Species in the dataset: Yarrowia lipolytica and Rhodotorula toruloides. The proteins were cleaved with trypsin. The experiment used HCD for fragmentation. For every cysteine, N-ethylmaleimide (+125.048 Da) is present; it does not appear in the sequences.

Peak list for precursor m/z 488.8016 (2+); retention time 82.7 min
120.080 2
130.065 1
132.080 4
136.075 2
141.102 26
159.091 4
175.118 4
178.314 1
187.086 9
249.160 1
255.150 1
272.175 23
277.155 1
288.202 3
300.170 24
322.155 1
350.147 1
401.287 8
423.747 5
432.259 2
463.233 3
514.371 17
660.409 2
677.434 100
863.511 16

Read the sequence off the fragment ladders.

The precursor ion (m/z 488.8016, charge 2+) has a neutral mass of 975.589 Da.

y fragments, read from the C-terminus, starting with one water and one proton (19.018):
y1 175.118: +156.100 = R
y2 288.202: +113.084 = L/I
y3 401.287: +113.085 = L/I
y4 514.371: +113.084 = L/I
y5 677.434: +163.063 = Y
y6 863.511: +186.077 = W
Whole peptide (MH+) minus the last y ion: 113.08 = L/I

The b-ion series, read from the N-terminus, with a start of 1.007 (one proton):
b2 300.170: +299.163 = possibly L/I + W (order not shown)
b3 463.233: +163.063 = Y

It matches LWYILLR, which is 975.591 Da by calculation. The steps do not tell L from I, so the letters chosen there are not shown by the ladders.

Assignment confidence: 0.99
Ions assigned: 677.43 (y5) | 300.17 (b2) | 272.18 (a2) | 514.37 (y4) | 863.51 (y6) | 401.29 (y3) | 423.75 (y6-NH3(2+)) | 175.12 (y1) | 159.09 (Imm-W) | 463.23 (b3) | 288.20 (y2) | 136.08 (Imm-Y) | 432.26 (y6(2+)) | 660.41 (y5-NH3) | 249.16 (YI-CO internal) | 322.16 (WY-CO internal) | 350.15 (WY internal) | 277.16 (YI internal)